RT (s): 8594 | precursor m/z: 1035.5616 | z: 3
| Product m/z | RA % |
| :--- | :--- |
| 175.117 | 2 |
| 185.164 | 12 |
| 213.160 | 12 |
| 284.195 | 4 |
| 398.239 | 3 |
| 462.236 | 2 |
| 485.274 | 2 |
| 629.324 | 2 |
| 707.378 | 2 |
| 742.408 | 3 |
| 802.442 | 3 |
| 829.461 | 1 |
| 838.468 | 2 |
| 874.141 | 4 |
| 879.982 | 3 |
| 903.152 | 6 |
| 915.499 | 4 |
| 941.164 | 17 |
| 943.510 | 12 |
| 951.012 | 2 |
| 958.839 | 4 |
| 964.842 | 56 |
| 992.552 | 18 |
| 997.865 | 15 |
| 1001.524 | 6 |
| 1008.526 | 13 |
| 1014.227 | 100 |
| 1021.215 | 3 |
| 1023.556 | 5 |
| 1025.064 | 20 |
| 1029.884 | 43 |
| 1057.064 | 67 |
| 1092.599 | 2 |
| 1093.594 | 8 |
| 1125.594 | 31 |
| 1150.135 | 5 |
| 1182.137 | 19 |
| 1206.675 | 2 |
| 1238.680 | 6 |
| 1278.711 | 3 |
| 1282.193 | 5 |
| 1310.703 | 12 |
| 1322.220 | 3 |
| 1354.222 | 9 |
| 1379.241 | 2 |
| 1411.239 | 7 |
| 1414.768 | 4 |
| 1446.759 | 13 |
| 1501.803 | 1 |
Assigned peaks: 175.117 (y1), 185.164 (a2), 213.160 (b2), 284.195 (b3), 398.239 (b4), 485.274 (b5), 629.324 (b7), 742.408 (b8), 802.442 (b15(2+)), 829.461 (y15(2+)), 838.468 (b9-NH3), 879.982 (y16(2+)), 915.499 (y17(2+)), 941.164 (y26(3+)), 951.012 (b18(2+)), 964.842 (y27(3+)), 992.552 (b10), 997.865 (y28(3+)), 1014.227 (p-CH4SO(3+)), 1025.064 (y19-CH4SO(2+)), 1029.884 (p-NH3(3+)), 1057.064 (y19(2+)), 1092.599 (b21(2+)), 1093.594 (y20-CH4SO(2+)), 1125.594 (y20(2+)), 1150.135 (y21-CH4SO(2+)), 1182.137 (y21(2+)), 1206.675 (y22-CH4SO(2+)), 1238.680 (y22(2+)), 1278.711 (y24-CH4SO(2+)), 1282.193 (y23(2+)), 1310.703 (y24(2+)), 1322.220 (y25-CH4SO(2+)), 1354.222 (y25(2+)), 1379.241 (y26-CH4SO(2+)), 1411.239 (y26(2+)), 1414.768 (y27-CH4SO(2+)), 1446.759 (y27(2+)), 1501.803 (y14)
First choice: IVANSGSILHPWATRPAEAVLSLSM(+15.99)QLAR 0.99
Mods: oxidation on M25
Formula: C137H226N40O40S
Calculated monoisotopic mass: 3103.6601 Da
Precursor error: +0.9 ppm
Backbone bonds with an ion: 17 of 28
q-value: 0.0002
From protein: Carboxylic ester hydrolase (ACE-1, F6LW93)
Position in protein: 242-270
Organism: Heligmosomoides polygyrus

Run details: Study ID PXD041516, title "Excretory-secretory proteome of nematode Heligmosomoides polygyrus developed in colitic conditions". The sample originates from Heligmosomoides polygyrus bakeri. L4 larvae collected 6 days post infection, cultured in vitro by sex; excretory-secretory proteins trypsin digested; LC-MS/MS on LTQ Orbitrap Elite (HCD); Mascot search against NCBInr Nematoda. The sample: material: excretory-secretory products; time: L4 stage (6 days post infection). The enzyme used for digestion was trypsin. What were the spectra measured on? LTQ Orbitrap Elite.